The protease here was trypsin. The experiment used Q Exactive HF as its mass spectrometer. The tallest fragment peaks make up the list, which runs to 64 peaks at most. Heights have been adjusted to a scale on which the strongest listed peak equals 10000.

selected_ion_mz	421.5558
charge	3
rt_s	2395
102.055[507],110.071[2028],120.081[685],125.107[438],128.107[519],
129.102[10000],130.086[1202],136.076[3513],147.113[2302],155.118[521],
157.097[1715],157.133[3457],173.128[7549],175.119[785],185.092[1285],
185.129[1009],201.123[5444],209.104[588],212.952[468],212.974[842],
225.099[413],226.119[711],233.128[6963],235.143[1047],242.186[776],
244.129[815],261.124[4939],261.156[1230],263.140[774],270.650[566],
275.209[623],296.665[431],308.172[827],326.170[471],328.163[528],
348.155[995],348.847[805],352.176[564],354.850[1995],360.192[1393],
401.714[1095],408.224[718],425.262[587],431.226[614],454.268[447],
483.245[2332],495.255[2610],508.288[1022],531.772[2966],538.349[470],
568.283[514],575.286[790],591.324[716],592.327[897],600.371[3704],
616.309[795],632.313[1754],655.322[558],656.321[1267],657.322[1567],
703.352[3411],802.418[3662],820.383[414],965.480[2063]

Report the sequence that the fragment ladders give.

The precursor ion at m/z 421.5558 carries charge 3+, so its neutral mass is 1261.646 Da.

y series, C-terminal residue first, counted from water plus a proton (19.018):
y1 147.113: +128.095 = K
y2 261.156: +114.043 = N
y3 408.224: +147.068 = F
y4 495.255: +87.031 = S
y5 632.313: +137.058 = H
y6 703.352: +71.039 = A
y7 802.418: +99.066 = V
y8 965.480: +163.062 = Y
Final y -> MH+: 297.17 = unidentified residues

Result: [gap 297.17]YVAHSFNK, incomplete where a mass is shown.

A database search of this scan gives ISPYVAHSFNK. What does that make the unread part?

The gap of 297.17 is ISP, calculated 297.169.
The peptide's calculated mass is 1261.646 Da.

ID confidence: 0.99
Peaks accounted for: immonium H (110.071) | immonium F (120.081) | y1-H2O (129.102) | y1-NH3 (130.086) | immonium Y (136.076) | y1 (147.113) | internal SP-CO (157.097) | a2 (173.128) | internal SP (185.092) | b2 (201.123) | internal AH (209.104) | internal HS (225.099) | internal PY-CO (233.128) | internal YV-CO (235.143) | y2-NH3 (244.129) | internal PY (261.124) | y2 (261.156) | internal YV (263.140) | internal VAH (308.172) | internal SPY (348.155) | y6++ (352.176) | y9+++ (354.850) | internal PYV (360.192) | y7++ (401.714) | y3 (408.224) | internal PYVA (431.226) | y8++ (483.245) | y4 (495.255) | y9++ (531.772) | internal PYVAH (568.283) | y10++ (575.286) | y5 (632.313) | internal PYVAHS (655.322) | y6 (703.352) | y7 (802.418) | y8 (965.480)